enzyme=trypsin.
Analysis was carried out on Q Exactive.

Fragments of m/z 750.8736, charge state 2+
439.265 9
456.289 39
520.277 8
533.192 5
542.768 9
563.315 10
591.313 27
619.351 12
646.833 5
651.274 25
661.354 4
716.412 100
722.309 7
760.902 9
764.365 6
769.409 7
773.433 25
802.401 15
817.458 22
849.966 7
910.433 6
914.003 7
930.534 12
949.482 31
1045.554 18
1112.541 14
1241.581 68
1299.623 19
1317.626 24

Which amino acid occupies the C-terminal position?
Glutamine [Q].

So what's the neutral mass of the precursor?
The expression (m/z − 1.00728) × 2 evaluates to 1499.733 Da.

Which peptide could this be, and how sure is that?
KDYIAPNFYEIQ, probability 99%

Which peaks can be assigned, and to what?
520.277 -> b4, 563.315 -> a5, 591.313 -> b5, 651.274 -> internal-PNFYE, 764.365 -> internal-PNFYEI, 802.401 -> b7, 910.433 -> y7, 949.482 -> b8, 1112.541 -> b9, 1241.581 -> b10

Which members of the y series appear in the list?
y7.

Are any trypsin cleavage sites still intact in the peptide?
1, located after K1.